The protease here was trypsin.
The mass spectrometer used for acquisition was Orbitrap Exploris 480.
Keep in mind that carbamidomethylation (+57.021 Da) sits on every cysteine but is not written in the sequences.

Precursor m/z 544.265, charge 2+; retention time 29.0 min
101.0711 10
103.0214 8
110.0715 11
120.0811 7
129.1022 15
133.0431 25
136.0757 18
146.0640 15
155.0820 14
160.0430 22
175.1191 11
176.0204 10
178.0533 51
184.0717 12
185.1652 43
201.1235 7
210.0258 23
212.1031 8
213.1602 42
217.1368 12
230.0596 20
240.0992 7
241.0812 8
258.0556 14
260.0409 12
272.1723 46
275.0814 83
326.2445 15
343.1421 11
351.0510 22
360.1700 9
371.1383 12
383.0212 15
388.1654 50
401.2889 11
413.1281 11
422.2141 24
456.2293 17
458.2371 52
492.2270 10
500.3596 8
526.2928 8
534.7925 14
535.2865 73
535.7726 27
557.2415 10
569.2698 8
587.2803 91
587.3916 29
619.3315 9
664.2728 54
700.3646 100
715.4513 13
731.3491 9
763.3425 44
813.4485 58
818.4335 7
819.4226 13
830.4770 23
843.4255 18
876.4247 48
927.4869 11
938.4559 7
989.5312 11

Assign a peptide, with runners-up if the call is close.
CNLLEGEPR
Assignment confidence: very high

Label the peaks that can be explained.
- y1, 175.1191
- y2, 272.1723
- y4, 458.2371
- y5, 587.2803
- y6, 700.3646
- y7, 813.4485
- y8, 927.4869
- b2, 275.0814
- b3, 388.1654
- y5-H2O, 569.2698
- b2-NH3, 258.0556
- b3-NH3, 371.1383
- a1, 133.0431
- a3, 360.1700

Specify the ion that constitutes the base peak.
The identity of the m/z 700.3646 peak is y6: the last 6 residues (LEGEPR), charge 1+.

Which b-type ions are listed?
b2 and b3.